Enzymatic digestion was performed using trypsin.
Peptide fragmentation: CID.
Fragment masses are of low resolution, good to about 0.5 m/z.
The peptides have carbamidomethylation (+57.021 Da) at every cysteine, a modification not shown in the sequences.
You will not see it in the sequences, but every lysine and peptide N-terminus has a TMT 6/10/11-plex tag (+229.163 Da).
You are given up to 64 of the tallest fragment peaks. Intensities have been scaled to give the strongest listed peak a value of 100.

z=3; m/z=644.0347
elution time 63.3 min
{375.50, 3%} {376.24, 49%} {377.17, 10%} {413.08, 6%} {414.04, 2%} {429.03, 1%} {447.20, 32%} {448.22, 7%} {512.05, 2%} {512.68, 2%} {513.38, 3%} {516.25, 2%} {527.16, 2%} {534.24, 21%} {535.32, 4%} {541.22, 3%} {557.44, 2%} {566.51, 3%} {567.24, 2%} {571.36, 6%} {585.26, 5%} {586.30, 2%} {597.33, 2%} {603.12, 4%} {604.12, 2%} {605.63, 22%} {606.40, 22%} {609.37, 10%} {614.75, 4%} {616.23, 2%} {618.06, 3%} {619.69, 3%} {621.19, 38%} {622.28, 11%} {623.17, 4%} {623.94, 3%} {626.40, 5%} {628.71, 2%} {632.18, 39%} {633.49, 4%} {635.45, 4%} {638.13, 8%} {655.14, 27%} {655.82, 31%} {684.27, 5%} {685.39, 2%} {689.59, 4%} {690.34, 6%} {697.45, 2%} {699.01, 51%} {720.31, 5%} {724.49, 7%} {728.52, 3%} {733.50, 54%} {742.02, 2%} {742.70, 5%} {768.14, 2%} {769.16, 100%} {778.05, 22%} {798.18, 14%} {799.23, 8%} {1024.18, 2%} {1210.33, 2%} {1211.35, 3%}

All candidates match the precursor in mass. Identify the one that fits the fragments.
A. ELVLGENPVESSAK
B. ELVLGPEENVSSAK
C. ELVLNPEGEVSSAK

Option: C; peptide: ELVLNPEGEVSSAK. Ion types: b and y; matched: 8 for A, 9 for B and 12 for C.

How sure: 99%
Peak annotations:
- y1, 376.24
- y1 isotope, 377.17
- y2, 447.20
- y2 isotope, 448.22
- y3-H2O, 516.25
- y3, 534.24
- y3 isotope, 535.32
- b8^2+, 541.22
- b3, 571.36
- b9^2+, 605.63
- y4, 621.19
- y4 isotope, 622.28
- b10^2+, 655.82
- b4, 684.27
- b4 isotope, 685.39
- b11^2+, 699.01
- y5, 720.31
- b12-H2O^2+, 733.50
- b13-H2O^2+, 769.16
- b13^2+, 778.05
- b5, 798.18
- b5 isotope, 799.23